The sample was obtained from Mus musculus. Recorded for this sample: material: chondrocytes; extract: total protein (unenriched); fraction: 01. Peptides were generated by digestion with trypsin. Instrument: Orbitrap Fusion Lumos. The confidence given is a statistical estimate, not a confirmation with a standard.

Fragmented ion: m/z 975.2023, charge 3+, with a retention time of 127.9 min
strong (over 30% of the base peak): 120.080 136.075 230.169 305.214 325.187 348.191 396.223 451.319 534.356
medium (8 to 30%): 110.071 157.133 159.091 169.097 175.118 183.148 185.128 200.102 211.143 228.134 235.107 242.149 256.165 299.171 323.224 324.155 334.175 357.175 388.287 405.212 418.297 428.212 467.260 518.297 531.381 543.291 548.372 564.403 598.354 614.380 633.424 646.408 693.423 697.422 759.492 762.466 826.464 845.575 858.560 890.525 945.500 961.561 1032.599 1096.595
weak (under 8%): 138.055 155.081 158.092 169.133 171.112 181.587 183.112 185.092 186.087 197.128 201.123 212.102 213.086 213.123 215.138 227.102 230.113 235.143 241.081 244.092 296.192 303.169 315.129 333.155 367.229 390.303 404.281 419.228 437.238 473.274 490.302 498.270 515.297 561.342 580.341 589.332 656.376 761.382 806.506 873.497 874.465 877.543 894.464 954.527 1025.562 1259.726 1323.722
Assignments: 451.319: y1, 598.354: y2, 697.422: y3, 826.464: y4, 954.527: y5, 1025.562: y6, 1096.595: y7, 1323.722: y10, 185.128: b2, 348.191: b3, 518.297: b5, 589.332: b6, 761.382: b8, 874.465: b9, 945.500: b10, 534.356: y2-CH4SO, 580.341: y2-H2O, 633.424: y3-CH4SO, 762.466: y4-CH4SO, 890.525: y5-CH4SO, 961.561: y6-CH4SO, 1032.599: y7-CH4SO, 1259.726: y10-CH4SO, 157.133: a2, 490.302: a5, 561.342: a6, 200.102: int(AAG), 228.134: int(IGG), 242.149: int(VAA), 244.092: int(AGD), 256.165: int(LAA), 299.171: int(INA), 315.129: int(AAGD), 325.187: int(PIN), 333.155: int(NAF), 334.175: int(AYV), 357.175: int(QEV), 396.223: int(APIN), 405.212: int(AYVA), 428.212: int(AQEV), 543.291: int(PINAF), 656.376: int(PINAFI), 120.080: Imm-F, 136.075: Imm-Y, 305.214: whole tag
Call: LAYVAAGDLAPINAFIGGLAAQEVM[+15.9949]K[+304.2071] (secure, 99%)
Mods: oxidation on M25 and a TMTpro tag on K26
Calculated monoisotopic mass: 2922.5850 Da
Error: +0.0 ppm
Share of listed intensity explained: 57%
Cleavages seen: 15 of 25
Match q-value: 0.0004
Protein's organism: Mus musculus
Observed mass: 2922.585 Da
Residues the ladder does not order: L1-A2, V4-A5, G7-D8, P11-I16, G17-L19